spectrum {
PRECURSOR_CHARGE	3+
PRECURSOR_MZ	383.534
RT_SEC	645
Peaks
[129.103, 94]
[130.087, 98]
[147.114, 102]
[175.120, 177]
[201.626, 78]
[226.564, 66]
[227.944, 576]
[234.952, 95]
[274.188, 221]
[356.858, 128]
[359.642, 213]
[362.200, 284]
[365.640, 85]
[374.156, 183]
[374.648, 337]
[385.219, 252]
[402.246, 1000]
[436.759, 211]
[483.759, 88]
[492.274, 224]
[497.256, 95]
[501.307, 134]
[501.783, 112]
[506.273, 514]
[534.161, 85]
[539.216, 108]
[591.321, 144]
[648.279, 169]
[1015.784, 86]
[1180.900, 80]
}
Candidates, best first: {"M(ox)ERQSVQVR": "confident"}
Calculated monoisotopic mass: 1147.5768 Da | Matched intensity: 46% | Bonds covered: 5 of 8 | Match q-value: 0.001 | Order not fixed by the main ion series: M1-E2, R3-S5
Assigned peaks: y1 (175.12); y3^2 (201.63); y2 (274.19); p-CH4SO^3 (362.20); y3-NH3 (385.22); y3 (402.25); y7^2 (436.76); y8-H2O^2 (492.27); y4 (501.31); b5 (648.28)

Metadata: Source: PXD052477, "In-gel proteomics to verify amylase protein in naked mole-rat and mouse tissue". The study covers Mus musculus and Heterocephalus glaber. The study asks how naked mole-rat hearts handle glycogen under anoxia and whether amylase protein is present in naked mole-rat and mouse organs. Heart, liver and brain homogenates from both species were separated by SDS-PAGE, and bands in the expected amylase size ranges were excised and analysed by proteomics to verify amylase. Experimental condition: extract: in-gel tryptic digest. Digestion: trypsin. Instrument: Orbitrap Exploris 480; fragmentation: HCD.